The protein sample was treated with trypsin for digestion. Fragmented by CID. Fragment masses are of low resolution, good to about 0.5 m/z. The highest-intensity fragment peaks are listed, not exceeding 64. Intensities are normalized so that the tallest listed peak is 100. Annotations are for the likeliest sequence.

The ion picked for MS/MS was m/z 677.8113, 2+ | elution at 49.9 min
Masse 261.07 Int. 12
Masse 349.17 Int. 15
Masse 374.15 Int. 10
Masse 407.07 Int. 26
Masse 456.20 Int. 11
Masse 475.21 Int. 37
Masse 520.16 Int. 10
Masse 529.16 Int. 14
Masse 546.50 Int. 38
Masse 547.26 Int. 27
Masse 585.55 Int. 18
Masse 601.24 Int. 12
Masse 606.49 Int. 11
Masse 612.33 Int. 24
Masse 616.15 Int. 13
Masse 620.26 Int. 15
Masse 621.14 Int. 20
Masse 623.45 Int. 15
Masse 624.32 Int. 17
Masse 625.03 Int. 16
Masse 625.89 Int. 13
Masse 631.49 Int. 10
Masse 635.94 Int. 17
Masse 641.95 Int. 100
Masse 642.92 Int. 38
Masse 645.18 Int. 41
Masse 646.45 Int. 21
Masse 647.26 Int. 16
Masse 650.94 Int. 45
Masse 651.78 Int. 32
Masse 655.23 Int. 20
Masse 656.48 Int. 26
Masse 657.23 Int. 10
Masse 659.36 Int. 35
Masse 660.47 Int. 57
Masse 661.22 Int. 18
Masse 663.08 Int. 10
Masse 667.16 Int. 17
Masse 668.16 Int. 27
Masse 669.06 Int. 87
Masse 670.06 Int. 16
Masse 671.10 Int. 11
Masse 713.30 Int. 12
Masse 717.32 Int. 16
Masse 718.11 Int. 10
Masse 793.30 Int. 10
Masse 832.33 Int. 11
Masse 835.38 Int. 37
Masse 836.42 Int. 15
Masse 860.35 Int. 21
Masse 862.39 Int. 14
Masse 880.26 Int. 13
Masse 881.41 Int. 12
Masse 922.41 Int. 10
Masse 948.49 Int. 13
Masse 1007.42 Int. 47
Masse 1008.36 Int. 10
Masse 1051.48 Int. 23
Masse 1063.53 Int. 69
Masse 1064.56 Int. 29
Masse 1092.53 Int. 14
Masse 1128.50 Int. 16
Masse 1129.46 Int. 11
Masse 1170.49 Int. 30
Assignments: p-18^2+ (669.06); y9 (1063.53); y7 (835.38); y4 (475.21); y9 isotope (1064.56); b3 (407.07); y10^2+ (612.33); y7 isotope (836.42); b7-18 (862.39); b7 (880.26); y8 (948.49); y2 (261.07); b4 (520.16); y3 (374.15)
First choice: MC(+57.02)DLC(+57.02)SITLNK
Chance of being right: 0.99
Close rivals: none found
Chemical formula: C54H95N15O19S3
Theoretical neutral mass: 1353.6091 Da
Error: -0.8 ppm
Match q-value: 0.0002
Observed mass: 1353.608 Da
Order not shown by the fragments: C5-I7, N10-K11